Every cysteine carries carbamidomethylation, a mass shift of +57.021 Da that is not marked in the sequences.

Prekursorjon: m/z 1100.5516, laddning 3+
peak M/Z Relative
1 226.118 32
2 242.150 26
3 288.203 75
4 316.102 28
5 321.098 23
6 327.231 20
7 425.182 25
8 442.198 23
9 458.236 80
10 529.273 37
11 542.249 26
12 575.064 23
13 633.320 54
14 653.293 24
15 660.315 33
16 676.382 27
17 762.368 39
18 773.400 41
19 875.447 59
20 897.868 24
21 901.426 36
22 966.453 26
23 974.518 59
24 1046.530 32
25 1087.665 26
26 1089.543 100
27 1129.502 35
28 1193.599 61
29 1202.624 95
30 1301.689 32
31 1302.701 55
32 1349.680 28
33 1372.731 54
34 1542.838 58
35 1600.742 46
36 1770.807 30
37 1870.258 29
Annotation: [(458.236, "y4"), (529.273, "y5 +A"), (660.315, "y6 +M"), (773.400, "y7 +I"), (1046.530, "y10 +TTA"), (1193.599, "y11 +F"), (1349.680, "y13 +GV"), (542.249, "b5"), (901.426, "b8-H2O"), (226.118, "internal APG")]
Call: TPDDILTYPQLFAAGM[Oxidation]LSGVFTTAIMAPGER
Match confidence: probable, 90%
Other possibilities: -
Error: +2.3 ppm
Explained intensity: 27%
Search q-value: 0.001
Observed mass: 3298.633 Da
Order not shown by the fragments: T1-I5, L6-S18, G19-V20, T22-A24, P28-R31
Looks chimeric with: VEYFNTFGGNPVSCAIGLAVLDVIETEDLR (3+), giving y2 288.203, y5 633.320, b5 653.293, y6 762.368, y7 875.447, y8 974.518, y9 1089.543, b10 1129.502, y10 1202.624, y11 1301.689, y12 1372.731, y14 1542.838

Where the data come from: Organism of origin: Dicentrarchus labrax. Experimental condition: material: liver; time: 85 days of feeding. Proteins were cut into peptides with trypsin. The instrument in this experiment was Q Exactive.